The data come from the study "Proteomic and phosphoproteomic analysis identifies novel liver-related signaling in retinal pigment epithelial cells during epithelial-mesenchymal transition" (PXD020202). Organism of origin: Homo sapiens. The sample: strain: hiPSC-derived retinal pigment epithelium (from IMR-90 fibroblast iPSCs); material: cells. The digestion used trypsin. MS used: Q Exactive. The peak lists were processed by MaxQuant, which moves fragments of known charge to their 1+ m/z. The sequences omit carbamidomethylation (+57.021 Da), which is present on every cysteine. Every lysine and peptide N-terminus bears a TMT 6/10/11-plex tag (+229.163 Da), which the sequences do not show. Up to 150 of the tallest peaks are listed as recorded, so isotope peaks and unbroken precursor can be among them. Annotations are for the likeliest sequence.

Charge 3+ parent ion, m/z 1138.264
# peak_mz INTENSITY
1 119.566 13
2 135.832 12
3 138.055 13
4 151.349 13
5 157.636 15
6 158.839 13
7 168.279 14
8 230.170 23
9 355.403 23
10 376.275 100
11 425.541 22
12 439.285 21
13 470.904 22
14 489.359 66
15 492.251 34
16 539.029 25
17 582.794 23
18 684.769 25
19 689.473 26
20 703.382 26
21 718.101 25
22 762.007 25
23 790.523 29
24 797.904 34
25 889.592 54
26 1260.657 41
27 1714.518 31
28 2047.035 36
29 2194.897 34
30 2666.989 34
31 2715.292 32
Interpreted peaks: 376.275 y1 | 489.359 y2 | 689.473 y4 | 790.523 y5 | 889.592 y6 | 703.382 b5 | 1260.657 b11 | 230.170 intact tag
Proposed sequence: LGTSDATGSLQGDSM[+15.9949]TETVAENIVTSILK
Reliability: probable
Not ruled out: -
Formula: C138[13C]8H248N34[15N]2O54S
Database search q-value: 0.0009
Protein: Synemin (SYNM, O15061)
Location: 620-648
Organism: Homo sapiens
Order not shown by the fragments: L1-D5, A6-Q11, G12-I23, S26-I27